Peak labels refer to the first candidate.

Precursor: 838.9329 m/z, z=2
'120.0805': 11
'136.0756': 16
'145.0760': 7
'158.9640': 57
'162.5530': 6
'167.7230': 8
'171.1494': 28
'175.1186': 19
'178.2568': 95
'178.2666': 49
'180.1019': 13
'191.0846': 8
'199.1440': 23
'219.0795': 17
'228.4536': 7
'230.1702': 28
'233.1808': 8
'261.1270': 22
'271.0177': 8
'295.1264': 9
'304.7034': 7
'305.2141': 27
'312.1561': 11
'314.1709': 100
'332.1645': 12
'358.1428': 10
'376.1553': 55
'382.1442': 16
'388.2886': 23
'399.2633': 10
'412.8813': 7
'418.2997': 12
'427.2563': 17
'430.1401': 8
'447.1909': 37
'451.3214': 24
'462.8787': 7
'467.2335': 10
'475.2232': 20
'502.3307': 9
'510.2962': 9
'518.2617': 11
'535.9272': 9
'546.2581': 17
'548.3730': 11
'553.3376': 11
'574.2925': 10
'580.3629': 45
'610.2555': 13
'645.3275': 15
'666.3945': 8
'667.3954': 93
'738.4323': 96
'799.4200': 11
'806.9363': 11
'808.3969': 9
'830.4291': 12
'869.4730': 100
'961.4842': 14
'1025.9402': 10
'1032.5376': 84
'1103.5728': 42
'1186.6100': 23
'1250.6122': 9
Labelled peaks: 580.36 [y2 +K(tmtpro)E], 667.40 [y3 +S], 738.43 [y4 +A], 869.47 [y5 +M], 1032.54 [y6 +Y], 1103.57 [y7 +A], 1250.61 [y8 +M(ox)], 199.14 [b2 +VV], 314.17 [b3 +D], 427.26 [b4 +L], 574.29 [b5 +M(ox)], 645.33 [b6 +A], 808.40 [b7 +Y], 1186.61 [y8-CH4SO], 510.30 [b5-CH4SO], 171.15 [a2], 399.26 [a4], 806.94 [p-CH4SO++], 191.08 [M(ox)A-CO internal], 219.08 [M(ox)A internal], 261.13 [LM(ox) internal], 332.16 [LM(ox)A internal], 376.16 [DLM(ox) internal], 382.14 [M(ox)AY internal], 447.19 [DLM(ox)A internal], 475.22 [VDLM(ox) internal], 136.08 [imm. Y], 305.21 [tag ion]
Best match: VVDLM(ox)AYMASK(tmtpro)E
Confidence in the match: very strong
Chemical formula: C67[13C]7H122N14[15N]2O23S2; Mass error: +1.6 ppm; Matched intensity: 62%; Neutral mass: 1675.851 Da

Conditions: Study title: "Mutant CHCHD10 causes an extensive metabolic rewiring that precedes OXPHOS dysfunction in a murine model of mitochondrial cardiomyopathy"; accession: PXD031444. Sample source (organism): Mus musculus. enzyme=trypsin. Acquisition details: instrument Orbitrap Fusion Lumos, fragmentation HCD.